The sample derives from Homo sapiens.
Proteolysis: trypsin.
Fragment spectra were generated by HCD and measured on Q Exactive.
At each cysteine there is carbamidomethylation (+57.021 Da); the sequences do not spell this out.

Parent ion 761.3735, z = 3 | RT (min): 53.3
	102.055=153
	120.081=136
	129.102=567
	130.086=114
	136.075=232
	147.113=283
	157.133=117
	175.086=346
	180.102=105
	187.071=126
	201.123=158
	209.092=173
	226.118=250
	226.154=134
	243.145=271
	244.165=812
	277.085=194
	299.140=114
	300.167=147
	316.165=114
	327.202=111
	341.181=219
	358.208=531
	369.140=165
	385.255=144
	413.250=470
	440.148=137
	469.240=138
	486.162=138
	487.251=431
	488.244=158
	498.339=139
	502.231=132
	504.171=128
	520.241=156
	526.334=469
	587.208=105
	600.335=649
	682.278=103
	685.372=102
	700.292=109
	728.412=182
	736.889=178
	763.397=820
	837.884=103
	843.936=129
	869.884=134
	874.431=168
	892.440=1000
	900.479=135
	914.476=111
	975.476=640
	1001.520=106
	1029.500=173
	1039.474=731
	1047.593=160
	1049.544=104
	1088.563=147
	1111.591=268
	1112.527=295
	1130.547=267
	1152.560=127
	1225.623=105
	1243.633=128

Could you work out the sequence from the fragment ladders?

In neutral form, the 3+ precursor at m/z 761.3735 has a mass of 2281.099 Da.

y ions, from the C-terminus, starting at water plus a proton (19.018):
y1 147.113: +128.095 = K
y2 244.165: +97.052 = P
y3 358.208: +114.043 = N
y4 487.251: +129.043 = E
y5 600.335: +113.084 = L/I
y6 763.397: +163.062 = Y
y7 892.440: +129.043 = E
y8 1039.474: +147.034 = M(+15.99)
y9 1152.560: +113.086 = L/I
Last y ion to MH+: 1129.55 = a stretch that the mass alone does not identify

b ions: N-terminus first, starting mass one proton (1.007):
b2 243.145: +242.138 = perhaps E + L/I, or K + N (order unknown)
b3 300.167: +57.022 = G
b4 413.250: +113.083 = L/I
b5 526.334: +113.084 = L/I
b ion 728.412: +202.078 = perhaps A + M, or D + S, or T + T (order unknown)
b ion 914.476: +186.064 = perhaps W, or A + D, or E + G (order unknown)
b ion 1029.500: +115.024 = D
b ion 1130.547: +101.047 = T
b ion 1243.633: +113.086 = L/I

So far the sequence reads [242.138 Da]GLL[202.078 Da][186.064 Da]DTLM[+15.9949]EYLENPK, with masses in place of the unread parts. Leu and Ile weigh the same, so both are written L.

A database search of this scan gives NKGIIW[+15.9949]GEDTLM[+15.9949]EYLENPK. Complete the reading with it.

242.138 = NK (calculated 242.138)
202.078 = W[+15.9949] (calculated 202.074)
186.064 = GE (calculated 186.064)
Peptide mass: 2281.094 Da (calculated).

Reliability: 0.90
Marked peaks: y1 +K at 147.11, y2 +P at 244.17, y3 +N at 358.21, y4 +E at 487.25, y5 +L at 600.34, y6 +Y at 763.40, y7 +E at 892.44, y8 +M[+15.9949] at 1039.47, y8^2+ at 520.24, y9 +L at 1152.56, b2 +NK at 243.15, b3 +G at 300.17, b4 +I at 413.25, b5 +I at 526.33, b6 +W[+15.9949] at 728.41, b8 +GE at 914.48, b9 +D at 1029.50, b10 +T at 1130.55, b11 +L at 1243.63, y1-18 at 129.10, y1-17 at 130.09, y2-18 at 226.15, y3-17 at 341.18, y4-18 at 469.24, y7-18 at 874.43, y8-64 at 975.48, y8-64^2+ at 488.24, y9-64 at 1088.56, y14-18^2+ at 869.88, b2-17 at 226.12, b10-18 at 1112.53, b11-18 at 1225.62, a4 at 385.26, a5 at 498.34, GE internal at 187.07, M[+15.9949]E internal at 277.09, IW[+15.9949] internal at 316.17, M[+15.9949]EY internal at 440.15, IW[+15.9949]GE internal at 502.23, W[+15.9949]GED internal at 504.17, imm E at 102.06, imm Y at 136.08